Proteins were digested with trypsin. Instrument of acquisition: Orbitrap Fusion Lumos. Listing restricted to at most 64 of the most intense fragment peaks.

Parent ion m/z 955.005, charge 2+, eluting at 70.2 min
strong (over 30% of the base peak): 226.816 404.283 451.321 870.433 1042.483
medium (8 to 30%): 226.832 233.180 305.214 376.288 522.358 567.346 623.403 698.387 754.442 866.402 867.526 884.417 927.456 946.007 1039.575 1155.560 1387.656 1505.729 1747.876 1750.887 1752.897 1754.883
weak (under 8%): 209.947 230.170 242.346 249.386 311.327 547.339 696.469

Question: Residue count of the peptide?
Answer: The peptide is 12 residues long.

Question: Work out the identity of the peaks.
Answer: y1 = 451.321 | y2 = 522.358 | y3 = 623.403 | y4 = 754.442 | y5 = 867.526 | y7 = 1039.575 | y11 = 1505.729 | b1 = 404.283 | b2 = 567.346 | b3 = 698.387 | b5 = 870.433 | b6 = 927.456 | b7 = 1042.483 | b8 = 1155.560 | b10 = 1387.656 | a1 = 376.288 | precursor-H2O²⁺ = 946.007 | cleaved tag = 305.214

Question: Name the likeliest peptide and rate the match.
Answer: (+304.21)-VYMGN(+0.98)GDIMTAK(+304.21) 98%

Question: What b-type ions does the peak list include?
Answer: b1, b2, b3, b5, b6, b7, b8 and b10.